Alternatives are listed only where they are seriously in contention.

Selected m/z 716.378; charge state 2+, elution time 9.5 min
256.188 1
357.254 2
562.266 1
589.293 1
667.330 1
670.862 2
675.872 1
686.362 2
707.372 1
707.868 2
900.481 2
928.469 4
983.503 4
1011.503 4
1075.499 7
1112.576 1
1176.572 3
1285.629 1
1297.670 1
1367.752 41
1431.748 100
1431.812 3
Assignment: VRPGFEGGQM(+15.99)PLK 90%
Elemental formula: C63H102N18O18S; Explained intensity: 69%; Bond coverage: 5 of 12; Measured neutral mass: 1430.741 Da
Interpreted peaks: prec (1431.75); b10 (1075.50); b10-CH4SO (1011.50); b9 (928.47); y11 (1176.57); y3 (357.25); b6 (686.36); prec-NH3^2 (707.87); prec-H2O^2 (707.37); b12 (1285.63); y11-CH4SO (1112.58)

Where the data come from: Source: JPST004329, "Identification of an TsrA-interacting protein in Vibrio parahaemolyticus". Proteins were subjected to digestion with trypsin.